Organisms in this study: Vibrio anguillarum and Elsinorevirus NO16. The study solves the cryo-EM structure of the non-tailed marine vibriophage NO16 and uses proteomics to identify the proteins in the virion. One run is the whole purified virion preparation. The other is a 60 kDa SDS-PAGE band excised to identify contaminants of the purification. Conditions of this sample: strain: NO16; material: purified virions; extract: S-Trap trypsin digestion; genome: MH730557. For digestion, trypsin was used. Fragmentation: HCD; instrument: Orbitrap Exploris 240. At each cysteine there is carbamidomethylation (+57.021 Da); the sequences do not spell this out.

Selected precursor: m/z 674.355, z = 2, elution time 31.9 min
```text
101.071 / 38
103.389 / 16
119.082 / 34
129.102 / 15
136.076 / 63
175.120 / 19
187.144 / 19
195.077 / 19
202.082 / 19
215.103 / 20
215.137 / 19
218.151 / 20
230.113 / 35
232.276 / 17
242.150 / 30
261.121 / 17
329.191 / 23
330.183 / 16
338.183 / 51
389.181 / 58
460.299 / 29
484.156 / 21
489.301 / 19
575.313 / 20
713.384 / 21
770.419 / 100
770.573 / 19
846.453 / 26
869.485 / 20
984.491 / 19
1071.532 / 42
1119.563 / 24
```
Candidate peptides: unidentified